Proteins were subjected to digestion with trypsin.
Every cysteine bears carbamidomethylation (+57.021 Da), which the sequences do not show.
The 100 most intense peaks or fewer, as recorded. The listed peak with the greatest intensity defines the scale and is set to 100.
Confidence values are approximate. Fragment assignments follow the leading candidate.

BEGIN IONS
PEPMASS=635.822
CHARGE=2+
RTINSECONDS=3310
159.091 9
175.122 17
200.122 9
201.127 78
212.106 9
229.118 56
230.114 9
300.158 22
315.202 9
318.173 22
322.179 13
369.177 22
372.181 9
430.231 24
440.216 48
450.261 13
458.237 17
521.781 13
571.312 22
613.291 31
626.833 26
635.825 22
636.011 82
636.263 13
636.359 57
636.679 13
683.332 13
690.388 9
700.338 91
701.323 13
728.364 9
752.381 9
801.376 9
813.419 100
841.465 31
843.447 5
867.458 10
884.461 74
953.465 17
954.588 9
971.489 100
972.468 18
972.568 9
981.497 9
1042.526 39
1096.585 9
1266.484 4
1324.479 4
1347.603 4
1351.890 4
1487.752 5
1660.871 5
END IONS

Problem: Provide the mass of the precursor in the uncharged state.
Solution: It comes to 1269.629 Da, via (m/z − 1.00728) × 2.

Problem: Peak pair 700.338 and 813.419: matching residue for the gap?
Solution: Here the gap is 113.081, a match for leucine or isoleucine (L/I) with its residue mass of 113.084.

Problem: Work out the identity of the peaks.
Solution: y1 +R 175.122, y5 700.338, y6 +L 813.419, y7 +A 884.461, y8 +S 971.489, y9 +A 1042.526, b2 +DL 229.118, b3 +A 300.158, b6 +SAL 571.312, y8-H2O 953.465, b4-H2O 369.177, b5-H2O 440.216, a2 201.127, p++ 635.825, ASA internal 230.114

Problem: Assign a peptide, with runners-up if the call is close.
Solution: DLASALSYQFR
Posterior probability: 99%
Lower-ranked matches: n/a

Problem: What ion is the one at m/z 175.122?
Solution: m/z 175.122 is y1: the last residue (R), charge 1+.

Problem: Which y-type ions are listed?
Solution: y1, y5, y6, y7, y8 and y9.